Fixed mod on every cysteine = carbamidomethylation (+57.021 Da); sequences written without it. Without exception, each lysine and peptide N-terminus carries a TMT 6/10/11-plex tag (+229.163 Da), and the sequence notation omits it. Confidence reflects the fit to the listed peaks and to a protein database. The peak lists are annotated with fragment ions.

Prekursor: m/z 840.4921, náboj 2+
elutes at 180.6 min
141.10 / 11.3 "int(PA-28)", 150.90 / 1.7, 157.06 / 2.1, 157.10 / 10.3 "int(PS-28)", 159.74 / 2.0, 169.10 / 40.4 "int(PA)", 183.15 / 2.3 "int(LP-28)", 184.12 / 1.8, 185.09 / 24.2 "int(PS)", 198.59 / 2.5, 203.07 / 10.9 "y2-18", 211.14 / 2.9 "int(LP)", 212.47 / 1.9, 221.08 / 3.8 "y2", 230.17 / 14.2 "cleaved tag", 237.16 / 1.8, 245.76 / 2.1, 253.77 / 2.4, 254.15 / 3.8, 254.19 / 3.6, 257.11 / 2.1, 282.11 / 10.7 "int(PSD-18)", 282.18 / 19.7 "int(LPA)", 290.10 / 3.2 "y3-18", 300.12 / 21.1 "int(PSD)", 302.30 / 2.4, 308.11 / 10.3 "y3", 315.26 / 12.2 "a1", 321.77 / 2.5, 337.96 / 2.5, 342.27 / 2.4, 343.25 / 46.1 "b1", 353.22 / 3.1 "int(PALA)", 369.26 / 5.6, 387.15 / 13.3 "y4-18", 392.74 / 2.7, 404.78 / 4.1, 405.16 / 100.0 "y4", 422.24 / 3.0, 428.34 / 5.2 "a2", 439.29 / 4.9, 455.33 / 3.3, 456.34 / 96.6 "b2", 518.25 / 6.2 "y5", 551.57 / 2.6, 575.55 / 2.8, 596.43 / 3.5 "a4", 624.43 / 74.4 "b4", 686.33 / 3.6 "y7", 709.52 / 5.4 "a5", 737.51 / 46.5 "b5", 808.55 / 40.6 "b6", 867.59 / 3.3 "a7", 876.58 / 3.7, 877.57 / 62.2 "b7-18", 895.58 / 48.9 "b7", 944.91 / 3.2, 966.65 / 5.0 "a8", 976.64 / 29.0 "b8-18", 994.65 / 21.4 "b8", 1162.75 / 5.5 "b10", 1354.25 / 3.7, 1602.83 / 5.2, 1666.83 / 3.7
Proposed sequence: LLPALASVPALPSDS (near certain)
Modifications: only the fixed ones
Chemical formula: C74[13C]4H131N16[15N]O23
Calculated mass: 1678.9708 Da
Precursor error: -0.7 ppm
Intensity explained: 90%
Backbone bonds with an ion: 11 of 14
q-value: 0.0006
Protein: Aminoacylase-1 (ACY1, Q03154)
Protein's organism: Homo sapiens
Precursor neutral mass: 1678.970 Da

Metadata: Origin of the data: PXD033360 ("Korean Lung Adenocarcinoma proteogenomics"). The sample originates from Homo sapiens. Sample details: material: lung tissue; clinical group: never-smoker lung adenocarcinoma without EGFR or ALK alteration; extract: tryptic peptides, high-pH reversed-phase fraction, global proteome; fraction: 23. Proteins were proteolysed with trypsin. Note that the data were acquired on Q Exactive with HCD fragmentation.